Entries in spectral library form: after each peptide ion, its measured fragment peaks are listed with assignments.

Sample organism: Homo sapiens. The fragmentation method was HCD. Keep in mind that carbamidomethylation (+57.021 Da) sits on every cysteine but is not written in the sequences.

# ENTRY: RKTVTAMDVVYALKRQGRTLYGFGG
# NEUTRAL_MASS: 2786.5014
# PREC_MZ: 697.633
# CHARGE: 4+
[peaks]
m=1148.592 h=75
m=1102.070 h=63
m=1101.586 h=129 "y(20)++"
m=1066.057 h=176 "y(19)++"
m=1037.508 h=74 "y(10)-H2O"
m=1023.489 h=57
m=1004.527 h=47
m=1000.539 h=551 "y(18)++"
m=992.028 h=55 "y(18)-NH3++"
m=977.505 h=45
m=943.024 h=319 "y(17)++"
m=932.500 h=43
m=906.463 h=45
m=905.163 h=42
m=903.470 h=310 "b(8)"
m=893.491 h=854 "y(16)++"
m=885.821 h=96 "b(23)+++"
m=884.982 h=47 "y(16)-NH3++"
m=883.446 h=43
m=880.473 h=42
m=876.485 h=110
m=871.500 h=64
m=864.528 h=43
m=843.955 h=1000 "y(15)++"
m=840.411 h=63
m=836.799 h=148 "b(22)+++"
m=835.446 h=59 "y(15)-NH3++"
m=831.454 h=42
m=827.472 h=66
m=826.419 h=48
m=818.446 h=53
m=817.423 h=41
m=815.464 h=39
m=806.439 h=50
m=788.446 h=77 "b(7)"
m=784.406 h=58
m=781.400 h=43
m=780.385 h=84
m=778.414 h=39
m=774.895 h=65
m=772.436 h=39
m=762.426 h=279 "y(14)++"
m=754.391 h=92
m=748.757 h=35
m=746.373 h=121
m=742.413 h=65
m=726.904 h=89 "y(13)++"
m=702.380 h=45
m=670.365 h=54 "y(12)++"
m=667.298 h=145
m=662.325 h=66
m=657.404 h=148 "b(6)"
m=641.306 h=64
m=629.406 h=52 "a(6)"
m=622.005 h=58
m=596.329 h=44
m=586.371 h=44 "b(5)"
m=574.789 h=46
m=538.266 h=47
m=501.773 h=156 "b(9)++"
m=492.769 h=38 "b(9)-H2O++"
m=489.768 h=35
m=487.776 h=87
m=485.321 h=63 "b(4)"
m=479.266 h=34
m=457.323 h=39 "a(4)"
m=452.239 h=433 "b(8)++"
m=443.233 h=44 "b(8)-H2O++"
m=440.233 h=47
m=436.253 h=49
m=423.236 h=46
m=408.211 h=50
m=394.727 h=37 "b(7)++"
m=383.691 h=82
m=369.693 h=37
m=358.197 h=52
m=356.726 h=155
m=315.209 h=91
m=310.156 h=47
m=288.201 h=35
m=283.142 h=37
m=279.689 h=37
m=279.116 h=47
m=263.138 h=75 "int VY"
m=251.121 h=113
m=249.160 h=48
m=247.074 h=44 "int MD"
m=243.134 h=43
m=228.134 h=36
m=227.175 h=51
m=227.102 h=64
m=215.139 h=63 "int TL"
m=212.103 h=58
m=210.025 h=145
m=207.113 h=48
m=205.097 h=43 "int GF"
m=201.123 h=85 "int TV"
m=199.180 h=64
m=199.108 h=37
m=197.128 h=44 "int TL-H2O"
Assignment confidence: confident, 99%

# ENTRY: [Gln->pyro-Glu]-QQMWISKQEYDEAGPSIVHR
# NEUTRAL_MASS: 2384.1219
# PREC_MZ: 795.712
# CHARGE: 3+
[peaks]
m=1873.813 h=93
m=1863.275 h=81
m=1828.488 h=63
m=1783.885 h=63
m=1640.758 h=102
m=1623.545 h=92
m=1551.249 h=59
m=1500.704 h=65 "y(13)"
m=1491.321 h=66
m=1243.615 h=113 "y(11)"
m=1211.785 h=58
m=1167.594 h=92
m=1142.537 h=142 "b(9)"
m=1080.538 h=249 "y(10)"
m=1068.593 h=59
m=1050.479 h=82
m=995.474 h=99 "b(8)-H2O"
m=994.542 h=93
m=993.125 h=58
m=967.157 h=52
m=965.520 h=256 "y(9)"
m=915.462 h=144 "y(16)++ iso1"
m=914.962 h=66 "y(16)++"
m=914.540 h=59
m=880.369 h=155
m=878.249 h=57
m=866.367 h=67
m=864.408 h=99
m=858.424 h=103 "y(15)++"
m=836.470 h=413 "y(8)"
m=814.905 h=66 "y(14)++"
m=765.432 h=1000 "y(7)"
m=751.324 h=133
m=731.380 h=98
m=708.411 h=522 "y(6)"
m=670.299 h=139 "b(5)"
m=667.305 h=78
m=627.268 h=62
m=611.360 h=348 "y(5)"
m=589.060 h=57
m=557.215 h=490 "b(4)"
m=548.418 h=53
m=544.318 h=54
m=529.220 h=316 "a(4)"
m=524.328 h=179 "y(4)"
m=493.730 h=60
m=486.925 h=55
m=485.333 h=56
m=483.181 h=129
m=457.272 h=64 "int ISKQ"
m=439.681 h=57
m=430.452 h=55
m=416.844 h=63
m=411.622 h=52
m=411.245 h=281 "y(3)"
m=390.082 h=51
m=383.219 h=241 "y(7)++"
m=371.137 h=372 "b(3)"
m=355.163 h=57 "int EAGP"
m=354.709 h=220 "y(6)++"
m=354.138 h=59
m=347.013 h=52
m=343.141 h=102 "a(3)"
m=337.211 h=51
m=312.176 h=180 "y(2)"
m=310.175 h=95
m=310.139 h=212
m=309.155 h=67
m=298.279 h=52
m=295.139 h=101
m=294.167 h=53 "y(2)-H2O"
m=290.130 h=63
m=279.096 h=111 "int YD"
m=273.893 h=55
m=272.174 h=128
m=258.496 h=53
m=258.106 h=91 "int QE"
m=257.063 h=60
m=245.075 h=92 "int DE"
m=244.450 h=54
m=242.149 h=104
m=240.097 h=288 "b(2)"
m=217.081 h=59 "int DE-CO"
m=216.133 h=60 "int SK"
m=201.123 h=81 "int IS"
m=185.092 h=57 "int PS"
m=175.119 h=395 "y(1)"
m=173.703 h=58
m=159.091 h=503 "immonium W"
m=147.112 h=112
m=147.076 h=200
m=136.553 h=54
m=136.075 h=440 "immonium Y"
m=132.764 h=51
m=131.117 h=52
m=130.085 h=55
m=129.798 h=53
m=129.102 h=321
m=129.065 h=95 "int AG"
m=120.080 h=178
Assignment confidence: confident, 99%

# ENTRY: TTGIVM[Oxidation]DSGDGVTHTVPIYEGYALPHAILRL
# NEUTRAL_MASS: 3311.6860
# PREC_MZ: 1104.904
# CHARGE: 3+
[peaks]
m=1725.974 h=88 "y(15)"
m=1589.705 h=14
m=1587.720 h=40
m=1515.837 h=68 "y(13)"
m=1489.646 h=13
m=1352.769 h=82 "y(12)"
m=1349.271 h=14
m=1223.728 h=215 "y(11)"
m=1215.537 h=41
m=1198.536 h=14
m=1197.515 h=31
m=1166.707 h=77 "y(10)"
m=1151.527 h=18
m=1149.507 h=12 "b(12)"
m=1116.466 h=63
m=1098.456 h=29
m=1060.501 h=13
m=1052.458 h=18
m=1017.400 h=18
m=1003.645 h=213 "y(9)"
m=994.424 h=16 "b(10) iso1"
m=993.423 h=16 "b(10)"
m=969.430 h=44
m=951.421 h=27
m=932.608 h=175 "y(8)"
m=907.457 h=27
m=887.301 h=12
m=870.356 h=24
m=863.367 h=12
m=854.408 h=28
m=821.366 h=24 "b(8)"
m=819.523 h=1000 "y(7)"
m=794.372 h=56 "b(16)++"
m=779.286 h=13
m=767.367 h=17
m=734.343 h=43 "b(7)"
m=723.338 h=28 "int PIYEGY"
m=722.470 h=53 "y(6)"
m=713.423 h=14
m=706.442 h=17
m=697.319 h=18
m=695.342 h=26
m=678.246 h=13
m=619.315 h=20 "b(6)"
m=601.304 h=27 "b(6)-H2O"
m=595.323 h=40
m=585.410 h=93 "y(5)"
m=584.240 h=15
m=578.305 h=12
m=577.312 h=23
m=560.272 h=30 "int PIYEG"
m=555.318 h=23 "b(6)-CH4SO"
m=532.244 h=12
m=514.372 h=62 "y(4)"
m=503.251 h=57 "int PIYE"
m=472.278 h=148 "b(5)"
m=454.267 h=68 "b(5)-H2O"
m=444.283 h=73 "a(5)"
m=439.229 h=25 "int VTHT"
m=436.257 h=35
m=426.271 h=16
m=421.221 h=21
m=401.288 h=79 "y(3)"
m=373.209 h=347 "b(4)"
m=371.230 h=29 "int TGIV"
m=362.138 h=35 "int VM[Oxidation]D"
m=359.194 h=27
m=355.199 h=65 "b(4)-H2O"
m=350.135 h=35 "int YEG"
m=345.214 h=390 "a(4)"
m=341.183 h=19
m=340.163 h=20 "int THT"
m=327.203 h=40
m=293.115 h=13 "int YE"
m=292.130 h=21 "int GYA"
m=288.203 h=48 "y(2)"
m=283.177 h=15
m=272.161 h=45 "int TGI"
m=270.182 h=46 "int GIV"
m=260.125 h=282 "b(3)"
m=247.112 h=25 "int VM[Oxidation]"
m=242.114 h=317 "b(3)-H2O"
m=239.114 h=32 "int TH"
m=235.120 h=27 "int PH"
m=225.160 h=14
m=211.145 h=72 "int PI"
m=207.125 h=14 "int PH-CO"
m=203.103 h=142 "b(2)"
m=198.089 h=16
m=185.092 h=57 "b(2)-H2O"
m=183.150 h=96 "int PI-CO"
m=175.108 h=95 "a(2)"
m=171.113 h=27 "int GI"
m=166.774 h=14
m=159.077 h=16 "int TG"
m=157.097 h=44 "int GV"
m=143.118 h=78 "int GI-CO"
m=136.076 h=36 "immonium Y"
m=130.087 h=64
m=110.072 h=31 "immonium H"
Assignment confidence: confident, 99%

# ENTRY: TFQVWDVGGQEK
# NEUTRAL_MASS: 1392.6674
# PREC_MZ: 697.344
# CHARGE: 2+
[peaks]
m=1145.562 h=159 "y(10)"
m=1128.542 h=171 "y(10)-NH3"
m=1127.556 h=37 "y(10)-H2O"
m=1017.505 h=563 "y(9)"
m=987.557 h=14
m=918.436 h=1000 "y(8)"
m=901.412 h=45 "y(8)-NH3"
m=900.422 h=12 "y(8)-H2O"
m=858.516 h=13
m=777.368 h=14 "b(6)"
m=773.329 h=16
m=772.338 h=13
m=745.429 h=11
m=732.486 h=16
m=732.356 h=515 "y(7)"
m=715.332 h=17 "y(7)-NH3"
m=689.324 h=11
m=688.839 h=11
m=662.334 h=16 "b(5)"
m=645.314 h=11
m=643.284 h=30
m=629.805 h=11
m=626.268 h=13
m=618.243 h=12
m=617.328 h=533 "y(6)"
m=611.286 h=13
m=600.304 h=12 "y(6)-NH3"
m=586.249 h=15
m=582.812 h=13
m=564.281 h=211 "y(10)-H2O++"
m=555.268 h=11
m=519.966 h=11
m=518.976 h=50
m=518.260 h=552 "y(5)"
m=512.217 h=101
m=511.231 h=34
m=501.237 h=13 "y(5)-NH3"
m=500.254 h=17 "y(5)-H2O"
m=496.996 h=11
m=476.253 h=143 "b(4)"
m=471.221 h=12
m=461.238 h=158 "y(4)"
m=458.244 h=16 "b(4)-H2O"
m=451.209 h=31 "y(8)-NH3++"
m=448.257 h=38 "a(4)"
m=431.229 h=13
m=426.197 h=15
m=404.214 h=33 "y(3)"
m=403.199 h=18
m=401.184 h=38 "int VWD"
m=397.191 h=34
m=387.190 h=48 "y(3)-NH3"
m=386.206 h=34 "y(3)-H2O"
m=377.184 h=522 "b(3)"
m=375.207 h=43 "int FQV"
m=372.154 h=28 "int GGQE"
m=359.175 h=39 "b(3)-H2O"
m=357.192 h=11
m=342.179 h=11 "int VGGQ"
m=337.025 h=76
m=319.013 h=37
m=305.993 h=143
m=304.996 h=26
m=302.116 h=73 "int WD"
m=295.013 h=17
m=286.154 h=11 "int VW"
m=284.011 h=31
m=276.159 h=35 "y(2)"
m=276.133 h=123 "int FQ"
m=266.151 h=34
m=258.147 h=42 "y(2)-H2O"
m=258.109 h=16 "int QE"
m=249.125 h=334 "b(2)"
m=244.166 h=17
m=243.110 h=27 "int GGQ"
m=240.136 h=11
m=239.096 h=14
m=228.136 h=135 "int QV"
m=227.105 h=11
m=221.130 h=956 "a(2)"
m=211.108 h=11
m=210.125 h=18
m=201.125 h=17
m=200.140 h=163 "int QV-CO"
m=187.087 h=18
m=187.072 h=24
m=183.114 h=66
m=182.130 h=37
m=177.103 h=34
m=176.108 h=35
m=175.120 h=16
m=165.103 h=11
m=159.092 h=95 "immonium W"
m=147.114 h=43 "y(1)"
m=137.033 h=12
m=136.076 h=18
m=130.087 h=31 "y(1)-NH3"
m=129.103 h=48 "y(1)-H2O"
m=129.067 h=37
m=120.082 h=127 "immonium F"
Assignment confidence: confident, 99%